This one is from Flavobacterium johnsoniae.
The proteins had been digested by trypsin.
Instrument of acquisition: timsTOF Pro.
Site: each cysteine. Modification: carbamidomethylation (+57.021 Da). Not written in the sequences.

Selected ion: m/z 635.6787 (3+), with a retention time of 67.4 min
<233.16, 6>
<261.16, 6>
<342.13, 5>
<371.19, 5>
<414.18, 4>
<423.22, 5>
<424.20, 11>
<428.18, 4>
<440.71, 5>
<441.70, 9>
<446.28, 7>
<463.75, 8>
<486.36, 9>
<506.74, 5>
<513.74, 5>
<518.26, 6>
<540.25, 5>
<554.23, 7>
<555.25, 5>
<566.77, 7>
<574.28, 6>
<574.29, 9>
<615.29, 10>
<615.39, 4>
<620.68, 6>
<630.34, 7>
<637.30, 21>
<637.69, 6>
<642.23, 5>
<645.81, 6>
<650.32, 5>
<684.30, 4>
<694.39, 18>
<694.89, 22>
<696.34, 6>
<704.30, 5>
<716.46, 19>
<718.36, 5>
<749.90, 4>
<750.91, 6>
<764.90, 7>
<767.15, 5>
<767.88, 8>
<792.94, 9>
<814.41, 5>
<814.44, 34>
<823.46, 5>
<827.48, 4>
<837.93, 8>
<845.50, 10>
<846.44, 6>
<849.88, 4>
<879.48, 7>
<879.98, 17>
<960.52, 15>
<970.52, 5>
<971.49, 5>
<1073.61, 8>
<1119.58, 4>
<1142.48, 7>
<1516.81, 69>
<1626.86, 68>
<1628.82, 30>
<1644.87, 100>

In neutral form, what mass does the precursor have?
It is 1904.014 Da, since (m/z − 1.00728) × 3 gives that value.

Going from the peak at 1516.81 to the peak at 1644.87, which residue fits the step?
A gap of 128.06 fits glutamine (Q), residue mass 128.06.

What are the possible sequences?
FLQEGEKLDETELLIK [99%]

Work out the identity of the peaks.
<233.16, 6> a2
<261.16, 6> b2
<342.13, 5> ?
<371.19, 5> int(LQE)
<414.18, 4> ?
<423.22, 5> ?
<424.20, 11> ?
<428.18, 4> ?
<440.71, 5> ?
<441.70, 9> ?
<446.28, 7> ?
<463.75, 8> ?
<486.36, 9> y4
<506.74, 5> ?
<513.74, 5> ?
<518.26, 6> b4
<540.25, 5> ?
<554.23, 7> ?
<555.25, 5> ?
<566.77, 7> ?
<574.28, 6> ?
<574.29, 9> ?
<615.29, 10> ?
<615.39, 4> ?
<620.68, 6> ?
<630.34, 7> ?
<637.30, 21> b11-NH3^2
<637.69, 6> ?
<642.23, 5> ?
<645.81, 6> b11^2
<650.32, 5> ?
<684.30, 4> ?
<694.39, 18> y12^2
<694.89, 22> ?
<696.34, 6> ?
<704.30, 5> ?
<716.46, 19> y6
<718.36, 5> ?
<749.90, 4> y13-H2O^2
<750.91, 6> ?
<764.90, 7> ?
<767.15, 5> ?
<767.88, 8> ?
<792.94, 9> ?
<814.41, 5> b7-H2O
<814.44, 34> y14-NH3^2
<823.46, 5> ?
<827.48, 4> y7-H2O
<837.93, 8> ?
<845.50, 10> y7
<846.44, 6> ?
<849.88, 4> ?
<879.48, 7> y15^2
<879.98, 17> b15^2
<960.52, 15> y8
<970.52, 5> ?
<971.49, 5> ?
<1073.61, 8> y9
<1119.58, 4> ?
<1142.48, 7> ?
<1516.81, 69> y13
<1626.86, 68> y14-H2O
<1628.82, 30> b14-NH3
<1644.87, 100> y14

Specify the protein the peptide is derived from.
Uncharacterized protein (SAMN05444388_11568, A0A1M5V0J2), residues 322 to 337.